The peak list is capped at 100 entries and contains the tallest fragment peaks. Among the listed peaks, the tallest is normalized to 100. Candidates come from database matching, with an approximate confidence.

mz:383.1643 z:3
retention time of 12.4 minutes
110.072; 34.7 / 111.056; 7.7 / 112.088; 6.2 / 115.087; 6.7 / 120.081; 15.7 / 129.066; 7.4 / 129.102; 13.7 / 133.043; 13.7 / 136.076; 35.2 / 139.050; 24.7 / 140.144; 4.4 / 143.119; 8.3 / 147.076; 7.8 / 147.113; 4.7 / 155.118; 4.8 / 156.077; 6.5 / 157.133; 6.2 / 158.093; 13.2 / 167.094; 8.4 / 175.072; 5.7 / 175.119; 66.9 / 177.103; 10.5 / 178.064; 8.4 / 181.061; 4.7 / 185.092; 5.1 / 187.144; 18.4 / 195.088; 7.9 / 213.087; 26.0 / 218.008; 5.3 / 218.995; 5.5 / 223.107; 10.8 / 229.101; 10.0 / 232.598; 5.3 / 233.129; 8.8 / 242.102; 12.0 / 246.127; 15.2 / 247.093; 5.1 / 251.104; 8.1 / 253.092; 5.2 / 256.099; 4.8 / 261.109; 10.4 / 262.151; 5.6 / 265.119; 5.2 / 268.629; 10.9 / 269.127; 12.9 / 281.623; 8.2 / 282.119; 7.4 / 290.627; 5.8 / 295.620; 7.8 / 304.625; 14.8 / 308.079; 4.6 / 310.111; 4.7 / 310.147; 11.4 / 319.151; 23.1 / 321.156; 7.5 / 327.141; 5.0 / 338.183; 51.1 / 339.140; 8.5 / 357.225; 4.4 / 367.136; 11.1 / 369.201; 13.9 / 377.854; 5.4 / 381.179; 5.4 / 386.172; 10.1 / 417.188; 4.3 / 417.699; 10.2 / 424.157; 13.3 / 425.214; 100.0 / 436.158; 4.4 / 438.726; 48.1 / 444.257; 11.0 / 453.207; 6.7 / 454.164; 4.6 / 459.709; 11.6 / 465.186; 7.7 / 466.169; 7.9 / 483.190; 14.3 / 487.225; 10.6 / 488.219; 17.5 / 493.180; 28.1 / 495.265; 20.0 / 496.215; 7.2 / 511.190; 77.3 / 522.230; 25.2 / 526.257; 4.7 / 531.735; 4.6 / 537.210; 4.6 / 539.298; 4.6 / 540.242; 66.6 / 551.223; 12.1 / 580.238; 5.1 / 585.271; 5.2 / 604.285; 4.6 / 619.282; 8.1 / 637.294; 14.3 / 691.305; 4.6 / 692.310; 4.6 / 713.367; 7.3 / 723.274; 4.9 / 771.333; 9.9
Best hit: GGDHGSPDSYR - confident, 99%
Modifications: none; Calculated mass: 1146.4690 Da; Precursor mass error: +1.8 ppm; Intensity explained: 55%; Neutral mass: 1146.471 Da; Termini: one end was not made by the enzyme
Explained peaks: 175.119 is y1 | 338.183 is y2 | 425.214 is y3 | 540.242 is y4 | 637.294 is y5 | 319.151 is y5 2+ | 459.709 is y8 2+ | 367.136 is b4 | 424.157 is b5 | 511.190 is b6 | 256.099 is b6 2+ | 304.625 is b7 2+ | 723.274 is b8 | 158.093 is y1-NH3 | 321.156 is y2-NH3 | 522.230 is y4-H2O | 619.282 is y5-H2O | 310.147 is y5-H2O 2+ | 493.180 is b6-H2O | 247.093 is b6-H2O 2+ | 295.620 is b7-H2O 2+ | 339.140 is a4 | 167.094 is int HG-CO | 185.092 is int SP | 195.088 is int HG | 213.087 is int PD | 223.107 is int SY-CO | 251.104 is int SY | 253.092 is int DH | 282.119 is int HGS | 110.072 is imm. H | 112.088 is imm. R-NH3 | 136.076 is imm. Y

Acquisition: Species: Homo sapiens. Enzymatic digestion was performed using trypsin. Run on Q Exactive, fragmented with HCD.